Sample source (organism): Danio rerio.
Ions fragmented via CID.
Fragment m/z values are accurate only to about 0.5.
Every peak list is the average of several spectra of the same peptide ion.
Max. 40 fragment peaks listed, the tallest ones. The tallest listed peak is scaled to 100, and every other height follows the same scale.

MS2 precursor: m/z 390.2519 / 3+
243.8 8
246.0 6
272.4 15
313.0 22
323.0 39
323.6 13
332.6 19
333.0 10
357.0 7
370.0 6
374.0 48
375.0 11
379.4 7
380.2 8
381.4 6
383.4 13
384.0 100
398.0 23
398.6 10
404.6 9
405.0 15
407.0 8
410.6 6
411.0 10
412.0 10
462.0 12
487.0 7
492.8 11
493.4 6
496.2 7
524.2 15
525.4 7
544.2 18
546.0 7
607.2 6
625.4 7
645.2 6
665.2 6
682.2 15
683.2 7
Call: LALIITGIQAR
Conf.: high
PTMs: none
Elemental formula: C53H97N15O14
Share of listed intensity explained: 71%
Bond coverage: 7 of 10
Order not shown by the fragments: L1-A2, A10-R11
Ion assignments: prec-H2O^3+ (384.0) | y3 (374.0) | y6^2+ (323.0) | b8^2+ (398.0) | b6^2+ (313.0) | b7-H2O^2+ (332.6) | y5 (544.2) | y5^2+ (272.4) | b7 (682.2) | b5 (524.2) | b9^2+ (462.0) | y3 isotope (375.0) | y9^2+ (492.8) | b4 (411.0) | y4 (487.0) | b7 isotope (683.2) | b6 (625.4) | y3-NH3 (357.0) | y2 (246.0) | y6 (645.2) | b6-H2O (607.2)